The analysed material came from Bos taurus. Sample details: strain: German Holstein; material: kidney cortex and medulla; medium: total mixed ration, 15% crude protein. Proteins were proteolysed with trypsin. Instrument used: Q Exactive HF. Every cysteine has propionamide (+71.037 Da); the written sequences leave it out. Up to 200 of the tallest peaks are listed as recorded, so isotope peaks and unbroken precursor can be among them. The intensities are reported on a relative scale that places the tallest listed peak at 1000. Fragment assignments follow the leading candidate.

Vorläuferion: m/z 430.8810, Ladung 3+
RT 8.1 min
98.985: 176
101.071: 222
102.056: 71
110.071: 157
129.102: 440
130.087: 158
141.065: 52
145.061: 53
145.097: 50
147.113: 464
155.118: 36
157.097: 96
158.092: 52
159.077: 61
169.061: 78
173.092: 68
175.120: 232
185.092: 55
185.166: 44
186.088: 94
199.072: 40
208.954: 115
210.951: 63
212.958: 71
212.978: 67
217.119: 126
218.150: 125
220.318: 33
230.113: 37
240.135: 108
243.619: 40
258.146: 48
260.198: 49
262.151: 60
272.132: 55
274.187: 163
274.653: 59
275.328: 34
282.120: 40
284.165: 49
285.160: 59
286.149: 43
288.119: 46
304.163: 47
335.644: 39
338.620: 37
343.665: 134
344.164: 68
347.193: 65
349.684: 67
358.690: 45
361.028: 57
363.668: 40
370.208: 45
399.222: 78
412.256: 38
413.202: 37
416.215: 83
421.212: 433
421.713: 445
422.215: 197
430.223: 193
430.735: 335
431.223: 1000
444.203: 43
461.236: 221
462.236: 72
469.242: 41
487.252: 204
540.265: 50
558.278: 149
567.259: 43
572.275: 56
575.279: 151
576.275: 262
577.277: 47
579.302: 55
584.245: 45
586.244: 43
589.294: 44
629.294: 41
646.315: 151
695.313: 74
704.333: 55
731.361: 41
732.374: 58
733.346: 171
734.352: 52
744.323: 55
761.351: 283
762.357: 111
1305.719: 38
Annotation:
101.071 imm Q
102.056 imm E
129.102 y1-H2O
130.087 y1-NH3
147.113 y1
218.150 y2
230.113 internal AAS
286.149 y5-H2O 2+
288.119 internal TAD
347.193 y3
416.215 b4
461.236 y4
462.236 y4 M+1
469.242 b5-H2O
487.252 b5
589.294 y5
629.294 y6-NH3
646.315 y6
733.346 y7
734.352 y7 M+1
Sequence: KTADAASGQNEAK (high, 99%)
Modifications: none
Intensity explained: 27%
Taxon: Bos taurus
Order not fixed by the main ion series: K1-D4